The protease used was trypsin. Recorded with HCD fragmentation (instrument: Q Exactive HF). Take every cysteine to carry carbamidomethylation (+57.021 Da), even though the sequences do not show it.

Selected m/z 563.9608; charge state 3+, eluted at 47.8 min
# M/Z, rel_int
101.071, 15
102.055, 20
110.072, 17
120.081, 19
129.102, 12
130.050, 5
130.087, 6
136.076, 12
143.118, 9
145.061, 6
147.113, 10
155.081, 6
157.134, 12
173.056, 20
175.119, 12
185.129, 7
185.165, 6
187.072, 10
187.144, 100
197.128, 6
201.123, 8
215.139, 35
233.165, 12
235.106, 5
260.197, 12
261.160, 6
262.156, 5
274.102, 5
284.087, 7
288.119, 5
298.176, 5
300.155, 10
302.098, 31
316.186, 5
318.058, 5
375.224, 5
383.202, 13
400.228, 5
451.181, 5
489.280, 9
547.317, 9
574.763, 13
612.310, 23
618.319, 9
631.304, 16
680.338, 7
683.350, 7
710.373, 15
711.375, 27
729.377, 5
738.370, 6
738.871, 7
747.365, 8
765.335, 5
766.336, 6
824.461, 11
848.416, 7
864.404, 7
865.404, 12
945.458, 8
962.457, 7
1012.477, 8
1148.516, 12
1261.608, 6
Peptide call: TLTLLGENTEEGREK
How sure: very strong
Modifications: none | Chemical formula: C70H120N20O28 | Intensity explained: 43% | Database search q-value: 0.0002 | Order not fixed by the main ion series: T1-L2, G6-E7, G12-E14
Identified fragments:
a2 187.144
b2 215.139
imm(E) 102.055
y11++ 631.304
y10++ 574.763
y1-H2O 129.102
y10 1148.516
b8-H2O 824.461
LGE internal 300.155
y1 147.113
y5 618.319
y4 489.280
y6 747.365
y7 848.416
y8 962.457
y13++ iso1 738.871
y11 1261.608
b2-H2O 197.128
y13++ 738.370
y1-NH3 130.087
b3-H2O 298.176
b3 316.186